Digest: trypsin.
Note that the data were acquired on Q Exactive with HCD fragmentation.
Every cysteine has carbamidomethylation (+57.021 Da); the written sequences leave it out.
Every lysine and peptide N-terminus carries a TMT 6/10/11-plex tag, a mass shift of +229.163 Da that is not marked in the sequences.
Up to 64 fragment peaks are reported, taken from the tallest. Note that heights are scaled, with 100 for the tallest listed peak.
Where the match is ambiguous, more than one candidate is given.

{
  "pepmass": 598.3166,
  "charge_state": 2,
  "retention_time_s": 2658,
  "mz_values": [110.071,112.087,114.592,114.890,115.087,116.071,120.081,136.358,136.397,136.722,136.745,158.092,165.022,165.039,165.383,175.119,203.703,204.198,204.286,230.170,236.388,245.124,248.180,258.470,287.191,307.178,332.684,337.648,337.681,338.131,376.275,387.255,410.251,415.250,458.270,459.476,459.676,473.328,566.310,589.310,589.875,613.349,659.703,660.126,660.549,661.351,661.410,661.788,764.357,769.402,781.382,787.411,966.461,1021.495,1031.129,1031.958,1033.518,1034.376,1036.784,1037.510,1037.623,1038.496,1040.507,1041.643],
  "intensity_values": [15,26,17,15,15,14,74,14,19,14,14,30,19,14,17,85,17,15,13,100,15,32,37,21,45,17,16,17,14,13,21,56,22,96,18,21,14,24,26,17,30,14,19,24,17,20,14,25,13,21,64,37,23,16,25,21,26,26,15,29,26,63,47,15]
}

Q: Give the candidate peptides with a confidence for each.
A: {"GQPTSSFSR": "highly likely, 95%"}

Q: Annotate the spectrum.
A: y1 = 175.119 | y7 = 781.382 | b1 = 287.191 | b2 = 415.250 | b4 = 613.349 | b6 = 787.411 | y1-NH3 = 158.092 | y2-NH3 = 245.124 | y7-NH3 = 764.357 | b6-H2O = 769.402 | a2 = 387.255 | precursor-H2O++ = 589.310 | imm(R-NH3) = 112.087 | imm(F) = 120.081 | tag ion = 230.170

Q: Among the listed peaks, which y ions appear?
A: y1 and y7.

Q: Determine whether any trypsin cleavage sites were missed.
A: Missed cleavages: none.

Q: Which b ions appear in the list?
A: b1, b2, b4 and b6.

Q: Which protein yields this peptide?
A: Transcription elongation factor SPT6 (Supt6h, Q62383), residues 342 to 350.